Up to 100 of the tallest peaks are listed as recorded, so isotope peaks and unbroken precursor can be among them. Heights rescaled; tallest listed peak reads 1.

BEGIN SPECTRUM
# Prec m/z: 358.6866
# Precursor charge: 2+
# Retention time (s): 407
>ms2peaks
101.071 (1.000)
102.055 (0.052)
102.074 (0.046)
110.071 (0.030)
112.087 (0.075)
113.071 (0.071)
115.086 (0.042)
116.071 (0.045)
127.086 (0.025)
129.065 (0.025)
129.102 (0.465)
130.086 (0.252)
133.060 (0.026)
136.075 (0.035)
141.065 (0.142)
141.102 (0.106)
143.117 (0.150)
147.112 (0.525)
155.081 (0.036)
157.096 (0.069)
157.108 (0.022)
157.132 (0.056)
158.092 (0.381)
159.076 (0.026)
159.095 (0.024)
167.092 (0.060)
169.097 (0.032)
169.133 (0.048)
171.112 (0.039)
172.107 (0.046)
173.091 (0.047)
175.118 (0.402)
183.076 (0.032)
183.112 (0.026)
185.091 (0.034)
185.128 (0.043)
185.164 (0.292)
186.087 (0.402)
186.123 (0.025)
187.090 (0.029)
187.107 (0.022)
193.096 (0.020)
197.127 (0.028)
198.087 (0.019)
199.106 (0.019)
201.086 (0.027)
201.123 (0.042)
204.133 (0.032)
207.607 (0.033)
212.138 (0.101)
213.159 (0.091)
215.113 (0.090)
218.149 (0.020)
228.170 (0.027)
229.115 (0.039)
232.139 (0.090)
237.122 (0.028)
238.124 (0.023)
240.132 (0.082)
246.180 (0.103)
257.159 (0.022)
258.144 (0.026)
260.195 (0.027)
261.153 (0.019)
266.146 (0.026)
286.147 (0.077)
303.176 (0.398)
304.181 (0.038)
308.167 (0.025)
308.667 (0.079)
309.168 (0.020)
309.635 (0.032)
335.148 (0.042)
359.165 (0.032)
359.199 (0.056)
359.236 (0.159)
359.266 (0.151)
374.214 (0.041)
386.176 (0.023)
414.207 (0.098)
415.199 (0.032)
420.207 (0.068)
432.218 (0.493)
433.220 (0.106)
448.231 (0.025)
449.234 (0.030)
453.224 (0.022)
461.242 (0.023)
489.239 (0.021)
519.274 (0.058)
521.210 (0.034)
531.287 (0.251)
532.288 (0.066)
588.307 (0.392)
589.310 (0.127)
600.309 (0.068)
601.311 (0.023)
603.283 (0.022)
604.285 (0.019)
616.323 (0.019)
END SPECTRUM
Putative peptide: [Carbamidomethyl]-AGVEAGR [0.90]
Molecular formula: C28H49N11O11; Calculated mass: 715.3613 Da; Error: -3.7 ppm; Bond coverage: 6 of 6; Neutral mass: 715.359 Da; Residues the ladder does not order: none
Ion assignments: 101.07 -> a1; 102.06 -> imm(E); 102.07 -> a1 isotope; 112.09 -> imm(R-NH3); 129.07 -> b1; 129.10 -> internal-GV-CO; 157.10 -> internal-GV; 157.11 -> y1-H2O; 158.09 -> a2; 159.10 -> a2 isotope; 173.09 -> internal-EA-CO; 175.12 -> y1; 183.08 -> internal-EA-H2O; 186.09 -> b2; 187.09 -> b2 isotope; 201.09 -> internal-EA; 201.12 -> internal-VE-CO; 207.61 -> y4-H2O²⁺; 215.11 -> y2-NH3; 229.12 -> internal-VE; 232.14 -> y2; 257.16 -> a3; 266.15 -> y5²⁺; 286.15 -> y3-NH3; 303.18 -> y3; 304.18 -> y3 isotope; 414.21 -> y4-H2O; 432.22 -> y4; 433.22 -> y4 isotope; 531.29 -> y5; 532.29 -> y5 isotope; 588.31 -> y6; 589.31 -> y6 isotope

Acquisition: Digestion protease: trypsin. The mass spectrometer used was Q Exactive HF, with HCD as the fragmentation method.